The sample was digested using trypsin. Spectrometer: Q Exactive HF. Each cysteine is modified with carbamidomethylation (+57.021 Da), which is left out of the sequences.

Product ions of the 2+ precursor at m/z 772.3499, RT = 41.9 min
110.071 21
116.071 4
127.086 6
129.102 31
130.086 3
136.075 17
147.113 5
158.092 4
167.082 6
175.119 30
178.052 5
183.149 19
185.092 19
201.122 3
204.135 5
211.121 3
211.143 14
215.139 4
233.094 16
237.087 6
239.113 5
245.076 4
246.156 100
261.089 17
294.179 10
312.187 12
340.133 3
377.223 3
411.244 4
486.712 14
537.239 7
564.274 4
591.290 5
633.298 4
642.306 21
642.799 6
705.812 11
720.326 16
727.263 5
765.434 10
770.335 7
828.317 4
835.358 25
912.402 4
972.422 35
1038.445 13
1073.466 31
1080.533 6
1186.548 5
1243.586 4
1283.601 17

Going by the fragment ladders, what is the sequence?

The precursor, m/z 772.3499 with charge state 2+, has neutral mass 1542.685 Da.

y-ion series, C-terminus onward, starting at 19.018 (water plus a proton):
y1 175.119: +156.101 = R
y2 246.156: +71.037 = A
y 591.290: +345.134 = a stretch that the mass alone does not identify
y 720.326: +129.036 = E
y 835.358: +115.032 = D
y 972.422: +137.064 = H
y 1073.466: +101.044 = T
y 1186.548: +113.082 = L/I
y 1283.601: +97.053 = P
Mass difference, last y ion to MH+: 260.09 = a gap that may be E + M (this step gives no order)

What the steps support is {260.09}PLTHDE{345.134}AR; they leave the rest open. L is written for L/I.

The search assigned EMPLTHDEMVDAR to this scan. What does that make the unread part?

- EM: calculated 260.083, observed 260.09
- MVD: calculated 345.136, observed 345.134
Peptide mass: 1542.681 Da (calculated).

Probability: 0.99
Ion assignments: {"110.071": "immonium H", "158.092": "y1-NH3+", "175.119": "y1+", "183.149": "int. PL-CO", "211.143": "int. PL", "215.139": "int. LT", "233.094": "a2+", "239.113": "int. TH", "245.076": "int. DE", "246.156": "y2+", "261.089": "b2+", "340.133": "b3-H2O+", "486.712": "y8++", "537.239": "y9++", "564.274": "int. PLTHD", "591.290": "y5+", "633.298": "y11-H2O++", "642.306": "y11++", "720.326": "y6+", "835.358": "y7+", "972.422": "y8+", "1073.466": "y9+", "1186.548": "y10+", "1283.601": "y11+"}